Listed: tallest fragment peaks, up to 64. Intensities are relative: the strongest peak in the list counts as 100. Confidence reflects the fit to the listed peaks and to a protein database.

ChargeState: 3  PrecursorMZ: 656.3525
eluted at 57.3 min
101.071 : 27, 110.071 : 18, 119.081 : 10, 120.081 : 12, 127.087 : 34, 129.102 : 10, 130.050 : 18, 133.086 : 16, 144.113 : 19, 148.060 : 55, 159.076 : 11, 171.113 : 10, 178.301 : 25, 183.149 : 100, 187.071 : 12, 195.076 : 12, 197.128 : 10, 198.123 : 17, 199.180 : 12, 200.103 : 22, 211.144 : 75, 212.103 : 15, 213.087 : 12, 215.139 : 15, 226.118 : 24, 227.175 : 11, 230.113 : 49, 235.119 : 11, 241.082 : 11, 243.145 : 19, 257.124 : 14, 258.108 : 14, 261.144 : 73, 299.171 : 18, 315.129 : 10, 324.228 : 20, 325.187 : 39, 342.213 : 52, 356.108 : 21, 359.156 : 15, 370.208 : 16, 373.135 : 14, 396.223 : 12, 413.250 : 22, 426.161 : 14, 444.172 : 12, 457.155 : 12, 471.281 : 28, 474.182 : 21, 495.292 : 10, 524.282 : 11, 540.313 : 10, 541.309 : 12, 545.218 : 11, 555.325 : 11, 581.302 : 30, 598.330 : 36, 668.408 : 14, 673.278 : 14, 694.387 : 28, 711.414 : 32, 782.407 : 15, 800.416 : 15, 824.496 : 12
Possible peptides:
  K[Carbamyl]AVAQGLITQEDAQPLLE (confidence 85%)
Modifications: carbamylation on K1; Elemental formula: C85H143N23O30; Precursor error: -0.7 ppm; Matched intensity: 51%; Cleavages seen: 10 of 17; Observed mass: 1966.036 Da; Order taken from the database: K1-A2, T9-Q14, P15-L16
Identified fragments: {"immonium Q": 101.071, "y1-18": 130.050, "a1": 144.113, "y1": 148.060, "b4-18^2": 198.123, "b2-17": 226.118, "b2": 243.145, "AQG internal": 257.124, "y2": 261.144, "VAQ internal": 299.171, "DAQ internal": 315.129, "PLL internal": 324.228, "b3-17": 325.187, "b3": 342.213, "TQE internal": 359.156, "AVAQ internal": 370.208, "QED internal": 373.135, "b4-17": 396.223, "b4": 413.250, "QEDA internal": 444.172, "y4": 471.281, "TQED internal": 474.182, "b5-17": 524.282, "b5": 541.309, "b6-17": 581.302, "b6": 598.330, "b7-17": 694.387, "b7": 711.414, "b8": 824.496}

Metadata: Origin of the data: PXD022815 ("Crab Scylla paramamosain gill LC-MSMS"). The sample originates from Scylla paramamosain. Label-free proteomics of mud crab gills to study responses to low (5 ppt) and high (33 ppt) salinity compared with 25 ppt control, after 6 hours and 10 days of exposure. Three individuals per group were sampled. Digest: trypsin. MS instrument: Orbitrap Fusion Lumos | fragmentation: HCD.